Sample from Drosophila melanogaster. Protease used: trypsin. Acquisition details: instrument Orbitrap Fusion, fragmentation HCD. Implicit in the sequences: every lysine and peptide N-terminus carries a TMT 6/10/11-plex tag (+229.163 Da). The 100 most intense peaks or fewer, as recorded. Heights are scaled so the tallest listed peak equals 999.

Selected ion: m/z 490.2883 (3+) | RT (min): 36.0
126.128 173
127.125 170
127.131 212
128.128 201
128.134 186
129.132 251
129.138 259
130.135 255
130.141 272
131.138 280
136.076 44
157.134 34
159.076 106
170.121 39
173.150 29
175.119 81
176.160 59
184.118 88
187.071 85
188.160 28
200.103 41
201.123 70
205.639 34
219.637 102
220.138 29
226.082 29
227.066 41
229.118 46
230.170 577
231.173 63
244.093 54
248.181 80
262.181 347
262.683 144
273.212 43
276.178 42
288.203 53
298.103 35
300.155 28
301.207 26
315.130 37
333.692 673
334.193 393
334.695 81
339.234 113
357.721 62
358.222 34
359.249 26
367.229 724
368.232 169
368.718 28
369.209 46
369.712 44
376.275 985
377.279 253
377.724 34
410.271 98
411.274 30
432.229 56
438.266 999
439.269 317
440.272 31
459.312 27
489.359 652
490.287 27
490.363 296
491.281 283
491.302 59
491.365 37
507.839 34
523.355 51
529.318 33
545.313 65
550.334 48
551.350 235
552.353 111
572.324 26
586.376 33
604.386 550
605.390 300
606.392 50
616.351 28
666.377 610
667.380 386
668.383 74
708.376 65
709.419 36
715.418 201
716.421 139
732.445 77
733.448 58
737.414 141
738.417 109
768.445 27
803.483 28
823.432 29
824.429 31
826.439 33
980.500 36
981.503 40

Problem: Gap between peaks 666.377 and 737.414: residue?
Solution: Between the peaks lies a gap of 71.037, matching alanine (A), for which the residue mass is 71.037.

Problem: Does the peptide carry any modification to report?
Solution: Negative.

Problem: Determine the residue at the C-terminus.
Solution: It is lysine (K).

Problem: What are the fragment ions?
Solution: y1 (376.28), y3 (604.39), y4 (732.45), y5 (803.48), b1 (367.23), b1 2+ (184.12), b2 (438.27), b2 2+ (219.64), b3 (551.35), b3 2+ (276.18), b4 (666.38), b4 2+ (333.69), b5 (737.41), b5 2+ (369.21), b7 (980.50), y1-NH3 (359.25), y3-H2O (586.38), y4-NH3 (715.42), y4-H2O 2+ (357.72), a1 (339.23), a2 (410.27), a3 (523.36), a5 (709.42), parent 3+ (490.29), internal DA-CO (159.08), internal DA (187.07), internal AQ (200.10), internal ID-CO (201.12), internal ID (229.12), internal QD (244.09), internal AID (300.16), internal DAQ (315.13), cleaved tag (230.17), reporter (126.13), reporter (127.13), reporter (127.13), reporter (128.13), reporter (128.13), reporter (129.13), reporter (129.14), reporter (130.14), reporter (130.14), reporter (131.14), b2 2+ M+1 (220.14), cleaved tag M+1 (231.17), b4 2+ M+1 (334.19), b4 2+ M+2 (334.70), y4-H2O 2+ M+1 (358.22), b1 M+1 (368.23), b5 2+ M+1 (369.71), y1 M+1 (377.28), a2 M+1 (411.27), b2 M+1 (439.27), b2 M+2 (440.27), b3 M+1 (552.35), y3 M+1 (605.39), y3 M+2 (606.39), b4 M+1 (667.38), b4 M+2 (668.38), y4-NH3 M+1 (716.42), y4 M+1 (733.45), b5 M+1 (738.42), b7 M+1 (981.50)

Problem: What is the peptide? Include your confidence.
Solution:
* HAIDAQDLK	confident

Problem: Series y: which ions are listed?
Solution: y1, y3, y4 and y5.

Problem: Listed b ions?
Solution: b1, b2, b3, b4, b5 and b7.

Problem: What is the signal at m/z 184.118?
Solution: The peak at m/z 184.118 is b1 2+: the first residue (H), charge 2+.

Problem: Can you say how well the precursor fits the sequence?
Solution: Since the calculated m/z is 490.2890, the error works out to -1.4 ppm.